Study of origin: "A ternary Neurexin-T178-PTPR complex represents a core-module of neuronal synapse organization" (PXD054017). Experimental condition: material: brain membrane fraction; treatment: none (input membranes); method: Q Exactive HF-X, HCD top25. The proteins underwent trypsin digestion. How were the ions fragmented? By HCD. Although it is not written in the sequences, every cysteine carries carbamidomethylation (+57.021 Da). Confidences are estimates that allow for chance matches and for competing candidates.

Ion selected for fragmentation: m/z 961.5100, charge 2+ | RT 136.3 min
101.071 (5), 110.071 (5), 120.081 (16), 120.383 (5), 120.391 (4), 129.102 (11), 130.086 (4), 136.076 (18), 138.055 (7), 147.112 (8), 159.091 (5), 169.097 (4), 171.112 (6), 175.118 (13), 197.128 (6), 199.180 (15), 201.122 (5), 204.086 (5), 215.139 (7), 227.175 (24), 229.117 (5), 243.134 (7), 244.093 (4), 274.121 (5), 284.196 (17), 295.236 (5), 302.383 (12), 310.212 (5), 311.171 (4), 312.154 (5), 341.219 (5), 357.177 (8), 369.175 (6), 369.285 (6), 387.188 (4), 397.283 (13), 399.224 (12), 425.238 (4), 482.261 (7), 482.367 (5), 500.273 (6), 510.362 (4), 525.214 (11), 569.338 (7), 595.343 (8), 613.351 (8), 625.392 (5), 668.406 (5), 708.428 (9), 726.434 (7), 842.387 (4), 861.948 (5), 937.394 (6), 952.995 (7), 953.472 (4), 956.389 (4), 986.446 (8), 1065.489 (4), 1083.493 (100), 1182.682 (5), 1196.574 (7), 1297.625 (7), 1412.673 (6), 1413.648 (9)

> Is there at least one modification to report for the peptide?
No modifications to list.

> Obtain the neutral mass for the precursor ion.
Using (m/z − 1.00728) × 2, the mass is 1921.005 Da.

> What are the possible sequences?
LLLGLDTIPGSGFLCSMK
Confidence: almost certain, 98%
Other candidates: nothing close

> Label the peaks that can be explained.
{"y1": 147.112, "y4": 525.214, "y7": 842.387, "y9": 986.446, "y10": 1083.493, "y11": 1196.574, "y12": 1297.625, "y13": 1412.673, "b2": 227.175, "b4": 397.283, "b5": 510.362, "b6": 625.392, "b7": 726.434, "y1-H2O": 129.102, "y1-NH3": 130.086, "y10-H2O": 1065.489, "b7-H2O": 708.428, "a2": 199.180, "a4": 369.285, "a5": 482.367, "parent-NH3^2": 952.995, "int LG": 171.112, "int TI-H2O": 197.128, "int LD-CO": 201.122, "int TI": 215.139, "int LD": 229.117, "int LC": 274.121, "int LLG": 284.196, "int GLDT": 387.188, "int LGLD": 399.224, "Imm-F": 120.081}

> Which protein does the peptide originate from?
Potassium channel subfamily T member 2 (Kcnt2, D3Z649, Mus musculus), residues 912 to 929; the same sequence is also encoded elsewhere (other genes: 1).

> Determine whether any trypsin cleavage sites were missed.
Missed cleavages: none.